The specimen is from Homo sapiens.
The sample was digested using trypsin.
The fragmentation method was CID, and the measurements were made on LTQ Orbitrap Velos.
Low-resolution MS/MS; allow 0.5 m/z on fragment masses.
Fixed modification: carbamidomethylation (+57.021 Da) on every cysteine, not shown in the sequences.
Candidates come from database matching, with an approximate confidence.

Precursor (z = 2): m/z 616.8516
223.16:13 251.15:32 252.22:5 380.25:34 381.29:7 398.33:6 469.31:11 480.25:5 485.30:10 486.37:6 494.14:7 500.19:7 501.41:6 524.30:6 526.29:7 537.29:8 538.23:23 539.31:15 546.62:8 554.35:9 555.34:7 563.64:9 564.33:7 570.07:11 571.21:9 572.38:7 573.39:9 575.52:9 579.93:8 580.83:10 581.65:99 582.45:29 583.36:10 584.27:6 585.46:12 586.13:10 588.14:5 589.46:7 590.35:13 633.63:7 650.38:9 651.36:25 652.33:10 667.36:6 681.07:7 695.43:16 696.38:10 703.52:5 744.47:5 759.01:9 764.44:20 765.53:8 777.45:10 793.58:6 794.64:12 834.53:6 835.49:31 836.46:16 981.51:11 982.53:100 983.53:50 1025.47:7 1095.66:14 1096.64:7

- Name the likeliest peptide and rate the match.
  HLFAILGGSEGK(+4.03) (99%)

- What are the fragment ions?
  223.16: a2, 251.15: b2, 380.25: b3-18, 381.29: b3-18 isotope, 398.33: b3, 469.31: b4, 538.23: y6, 554.35: a5, 564.33: b5-18, 651.36: y7, 652.33: y7 isotope, 667.36: a6, 695.43: b6, 764.44: y8, 765.53: y8 isotope, 835.49: y9, 836.46: y9 isotope, 982.53: y10, 983.53: y10 isotope, 1025.47: b10, 1095.66: y11, 1096.64: y11 isotope

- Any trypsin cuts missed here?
  Missed cleavages: none.

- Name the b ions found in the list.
  b2, b3, b4, b6 and b10.

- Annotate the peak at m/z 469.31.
  At m/z 469.31 the ion is b4, which denotes the first 4 residues (HLFA), charge 1+.